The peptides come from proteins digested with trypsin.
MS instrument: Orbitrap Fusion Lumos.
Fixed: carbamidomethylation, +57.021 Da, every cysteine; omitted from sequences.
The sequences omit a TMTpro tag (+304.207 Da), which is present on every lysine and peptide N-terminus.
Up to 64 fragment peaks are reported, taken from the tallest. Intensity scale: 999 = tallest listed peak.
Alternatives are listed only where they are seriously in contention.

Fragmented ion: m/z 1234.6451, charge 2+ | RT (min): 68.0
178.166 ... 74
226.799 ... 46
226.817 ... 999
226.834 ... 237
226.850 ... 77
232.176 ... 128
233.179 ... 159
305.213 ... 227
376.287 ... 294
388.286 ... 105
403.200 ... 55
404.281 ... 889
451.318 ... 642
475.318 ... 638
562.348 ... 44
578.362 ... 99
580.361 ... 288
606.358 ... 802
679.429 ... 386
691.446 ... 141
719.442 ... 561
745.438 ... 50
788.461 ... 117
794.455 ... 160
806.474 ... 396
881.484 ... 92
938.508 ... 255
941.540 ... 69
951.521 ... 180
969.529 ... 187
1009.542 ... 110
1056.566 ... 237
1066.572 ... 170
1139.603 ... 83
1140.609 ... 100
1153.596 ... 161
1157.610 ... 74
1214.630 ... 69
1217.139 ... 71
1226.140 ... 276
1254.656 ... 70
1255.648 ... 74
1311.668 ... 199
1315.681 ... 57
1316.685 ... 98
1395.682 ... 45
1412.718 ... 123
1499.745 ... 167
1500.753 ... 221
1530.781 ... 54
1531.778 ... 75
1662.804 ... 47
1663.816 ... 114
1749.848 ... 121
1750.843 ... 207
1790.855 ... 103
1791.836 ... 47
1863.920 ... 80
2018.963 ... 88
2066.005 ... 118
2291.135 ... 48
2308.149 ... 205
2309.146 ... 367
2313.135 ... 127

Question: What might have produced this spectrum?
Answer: VAMLSYSTGTSGAGSDVEK
Assignment confidence: high
Next best: -

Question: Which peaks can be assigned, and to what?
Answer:
ion	m/z
y1	451.32
y2	580.36
y3	679.43
y4	794.46
y5	881.48
y6	938.51
y7	1009.54
y8	1066.57
y9	1153.60
y10	1254.66
y11	1311.67
y12	1412.72
y13	1499.75
y14	1662.80
y15	1749.85
b1	404.28
b2	475.32
b3	606.36
b4	719.44
b5	806.47
b6	969.53
b7	1056.57
b8	1157.61
b9	1214.63
b10	1315.68
b13	1530.78
y2-H2O	562.35
y12-NH3	1395.68
b5-H2O	788.46
b6-H2O	951.52
b8-H2O	1139.60
a1	376.29
a3	578.36
a4	691.45
a6	941.54
precursor-NH3²⁺	1226.14
int AMLS	403.20
cleaved tag	305.21
b8-H2O 13C	1140.61
y13 13C	1500.75
b13 13C	1531.78
y15 13C	1750.84